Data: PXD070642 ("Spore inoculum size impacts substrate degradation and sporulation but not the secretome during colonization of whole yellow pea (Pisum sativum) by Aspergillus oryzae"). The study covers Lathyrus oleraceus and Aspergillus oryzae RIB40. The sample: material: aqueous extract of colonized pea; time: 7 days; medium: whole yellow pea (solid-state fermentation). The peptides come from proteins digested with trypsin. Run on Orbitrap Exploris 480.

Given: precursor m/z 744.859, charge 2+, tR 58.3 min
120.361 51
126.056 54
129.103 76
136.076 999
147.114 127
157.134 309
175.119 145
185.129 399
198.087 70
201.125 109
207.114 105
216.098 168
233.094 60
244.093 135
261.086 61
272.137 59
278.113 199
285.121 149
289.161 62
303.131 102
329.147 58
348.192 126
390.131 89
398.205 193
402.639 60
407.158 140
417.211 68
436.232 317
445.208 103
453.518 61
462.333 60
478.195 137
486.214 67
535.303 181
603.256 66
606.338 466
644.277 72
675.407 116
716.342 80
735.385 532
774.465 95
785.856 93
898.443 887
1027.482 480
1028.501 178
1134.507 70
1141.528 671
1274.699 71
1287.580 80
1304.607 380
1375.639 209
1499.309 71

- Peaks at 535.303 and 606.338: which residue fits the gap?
  That is a gap of 71.035, so it matches alanine (A) (residue mass 71.037).

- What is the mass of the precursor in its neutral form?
  First m/z − 1.00728, then × 2: 1487.703 Da.

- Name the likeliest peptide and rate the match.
  IAYNEYEAVFNR (0.99)

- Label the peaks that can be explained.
  immonium Y = 136.076, a2 = 157.134, y1 = 175.119, b2 = 185.129, int. NE-CO = 216.098, int. NE = 244.093, y2-NH3 = 272.137, int. YN = 278.113, y2 = 289.161, b3 = 348.192, int. YNE = 407.158, y3 = 436.232, b4-NH3 = 445.208, int. AYNE = 478.195, y4 = 535.303, y5 = 606.338, y6 = 735.385, y7 = 898.443, y8 = 1027.482, y9 = 1141.528, y10-NH3 = 1287.580, y10 = 1304.607, y11 = 1375.639

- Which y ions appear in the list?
  y1, y2, y3, y4, y5, y6, y7, y8, y9, y10 and y11.

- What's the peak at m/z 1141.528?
  The ion observed at m/z 1141.528 is y9. It represents the last 9 residues (NEYEAVFNR), charge 1+.

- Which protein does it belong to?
  DNA, SC005 (AO090005000386, Q2USK9, Aspergillus oryzae), residues 242 to 253.